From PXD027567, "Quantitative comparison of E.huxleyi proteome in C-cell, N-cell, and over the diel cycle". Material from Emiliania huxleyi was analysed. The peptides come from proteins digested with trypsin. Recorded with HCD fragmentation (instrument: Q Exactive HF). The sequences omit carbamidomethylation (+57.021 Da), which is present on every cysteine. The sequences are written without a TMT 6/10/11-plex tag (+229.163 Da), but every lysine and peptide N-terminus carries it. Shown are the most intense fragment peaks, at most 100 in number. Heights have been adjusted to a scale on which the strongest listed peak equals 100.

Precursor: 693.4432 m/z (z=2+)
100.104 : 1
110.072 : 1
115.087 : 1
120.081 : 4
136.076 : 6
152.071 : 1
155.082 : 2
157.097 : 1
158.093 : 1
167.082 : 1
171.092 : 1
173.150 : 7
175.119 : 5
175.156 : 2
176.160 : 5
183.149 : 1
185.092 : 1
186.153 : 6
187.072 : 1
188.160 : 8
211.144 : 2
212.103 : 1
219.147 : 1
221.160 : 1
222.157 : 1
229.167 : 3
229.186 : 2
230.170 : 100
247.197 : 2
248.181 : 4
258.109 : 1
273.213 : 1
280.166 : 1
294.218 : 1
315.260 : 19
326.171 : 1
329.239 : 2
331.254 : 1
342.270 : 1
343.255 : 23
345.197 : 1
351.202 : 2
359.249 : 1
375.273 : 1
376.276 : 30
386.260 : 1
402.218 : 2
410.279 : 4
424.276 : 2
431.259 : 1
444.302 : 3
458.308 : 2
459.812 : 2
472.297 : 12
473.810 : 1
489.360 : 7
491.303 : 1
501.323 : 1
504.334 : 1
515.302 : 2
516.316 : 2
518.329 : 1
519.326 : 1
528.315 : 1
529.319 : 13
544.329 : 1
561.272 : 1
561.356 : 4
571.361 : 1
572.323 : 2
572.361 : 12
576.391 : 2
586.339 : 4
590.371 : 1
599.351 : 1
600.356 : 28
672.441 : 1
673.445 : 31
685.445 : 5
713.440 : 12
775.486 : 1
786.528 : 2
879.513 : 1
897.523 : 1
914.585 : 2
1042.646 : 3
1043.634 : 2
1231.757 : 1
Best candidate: IEGALPSIK
Confidence: near certain
Other candidates: none
Molecular formula: C58[13C]8H114N12[15N]2O17
Error: +1.7 ppm
Assignments: intact tag 230.170 | y4 673.445 | y1 376.276 | b4 600.356 | b1 343.255 | a1 315.260 | b3 529.319 | b2 472.297 | b5 713.440 | a4 572.361 | y2 489.360 | a5 685.445 | a2 444.302 | y3 576.391 | y8 1043.634 | y5 786.528 | y7 914.585 | int LP 211.144 | int EGA 258.109 | y1-NH3 359.249 | int LP-CO 183.149 | b7 897.523 | a3 501.323 | int PS 185.092 | int PS-CO 157.097 | b7-H2O 879.513 | int PS-H2O 167.082 | int EG 187.072